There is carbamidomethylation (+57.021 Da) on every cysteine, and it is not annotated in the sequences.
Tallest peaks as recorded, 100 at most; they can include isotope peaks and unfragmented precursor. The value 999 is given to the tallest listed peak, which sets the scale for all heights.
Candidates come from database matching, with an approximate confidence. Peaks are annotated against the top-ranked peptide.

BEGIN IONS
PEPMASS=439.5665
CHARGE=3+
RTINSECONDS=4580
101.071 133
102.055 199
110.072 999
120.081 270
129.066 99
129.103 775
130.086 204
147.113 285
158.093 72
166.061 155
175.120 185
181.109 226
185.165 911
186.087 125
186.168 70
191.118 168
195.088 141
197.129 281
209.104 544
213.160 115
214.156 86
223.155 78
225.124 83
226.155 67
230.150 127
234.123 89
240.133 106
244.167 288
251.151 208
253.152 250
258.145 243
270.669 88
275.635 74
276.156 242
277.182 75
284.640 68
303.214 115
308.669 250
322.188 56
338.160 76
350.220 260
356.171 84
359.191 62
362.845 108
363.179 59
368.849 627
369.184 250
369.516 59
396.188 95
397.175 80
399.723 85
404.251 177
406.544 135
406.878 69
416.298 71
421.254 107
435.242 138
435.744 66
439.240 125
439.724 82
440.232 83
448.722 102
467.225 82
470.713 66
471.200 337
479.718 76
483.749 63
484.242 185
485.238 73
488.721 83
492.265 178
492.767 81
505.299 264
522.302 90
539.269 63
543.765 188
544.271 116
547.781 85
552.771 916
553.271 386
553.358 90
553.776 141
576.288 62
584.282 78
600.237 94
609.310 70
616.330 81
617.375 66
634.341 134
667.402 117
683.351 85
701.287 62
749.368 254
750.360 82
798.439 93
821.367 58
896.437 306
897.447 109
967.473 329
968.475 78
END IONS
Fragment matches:
147.113: y1
276.156: y2
404.251: y3
505.299: y4
253.152: y4(2+)
634.341: y5
749.368: y6
896.437: y7
448.722: y7(2+)
967.473: y8
484.242: y8(2+)
552.771: y9(2+)
368.849: y9(3+)
609.310: y10(2+)
406.544: y10(3+)
213.160: b2
350.220: b3
421.254: b4
683.351: b6
129.103: y1-18
130.086: y1-17
258.145: y2-18
616.330: y5-18
308.669: y5-18(2+)
543.765: y9-18(2+)
185.165: a2
181.109: internal HA-28
209.104: internal HA
223.155: internal IH-28
230.150: internal TK
251.151: internal IH
322.188: internal IHA
356.171: internal HAF
359.191: internal ETK
471.200: internal HAFD
102.055: E immonium
110.072: H immonium
120.081: F immonium
186.168: a2 M+1
369.184: y9(3+) M+1
369.516: y9(3+) M+2
406.878: y10(3+) M+1
544.271: y9-18(2+) M+1
553.271: y9(2+) M+1
553.776: y9(2+) M+2
897.447: y7 M+1
968.475: y8 M+1
Possible sequences:
- VIHAFDETKEK (99%)
PTMs: none
Formula: C59H93N15O19
Monoisotopic mass: 1315.6772 Da
Mass error: +0.3 ppm
Explained intensity: 69%
Source protein: HTH-type transcriptional regulator MgrA (mgrA, P0C1S0)
Residues: 137-147
Taxon: Staphylococcus aureus
Residues whose order the peaks leave open: none

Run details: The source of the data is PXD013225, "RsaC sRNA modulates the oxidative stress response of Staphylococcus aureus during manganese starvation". Sample from Staphylococcus aureus. Conditions of this sample: material: cytoplasmic proteins; method: label-free nanoLC-MS/MS. The digest was prepared with trypsin.